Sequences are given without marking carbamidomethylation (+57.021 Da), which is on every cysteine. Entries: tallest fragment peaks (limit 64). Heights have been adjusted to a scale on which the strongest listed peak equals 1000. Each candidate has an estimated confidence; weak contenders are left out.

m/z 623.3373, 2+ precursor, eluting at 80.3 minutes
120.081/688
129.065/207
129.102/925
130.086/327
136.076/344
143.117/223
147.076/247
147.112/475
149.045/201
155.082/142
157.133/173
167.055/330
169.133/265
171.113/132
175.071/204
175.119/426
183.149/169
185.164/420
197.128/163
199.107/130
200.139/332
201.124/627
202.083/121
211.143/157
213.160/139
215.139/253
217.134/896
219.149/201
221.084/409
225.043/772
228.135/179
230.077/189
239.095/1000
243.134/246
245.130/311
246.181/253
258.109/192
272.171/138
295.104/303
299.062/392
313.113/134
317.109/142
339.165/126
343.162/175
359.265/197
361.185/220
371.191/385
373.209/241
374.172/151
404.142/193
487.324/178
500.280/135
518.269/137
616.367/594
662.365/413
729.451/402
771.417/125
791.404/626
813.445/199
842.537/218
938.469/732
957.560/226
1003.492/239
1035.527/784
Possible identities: {"SSNDLIEQIVK": "99%"}
PTMs: none; Calculated monoisotopic mass: 1244.6612 Da; Mass error: -1.0 ppm; Matched intensity: 22%; Backbone bonds with an ion: 9 of 10; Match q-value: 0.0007; Neutral mass: 1244.660 Da; Order not fixed by the main ion series: none
Matched peaks:
147.11  y1
246.18  y2
359.27  y3
487.32  y4
616.37  y5
729.45  y6
842.54  y7
957.56  y8
175.07  b2
404.14  b4
129.10  y1-H2O
130.09  y1-NH3
147.08  a2

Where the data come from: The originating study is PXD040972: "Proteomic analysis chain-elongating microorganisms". The sample: organism: Clostridium kluyveri-dominated enrichment culture; material: cell pellet; medium: mineral medium. Cleaved with trypsin. Peptides were fragmented with HCD and the spectra were recorded on Q Exactive.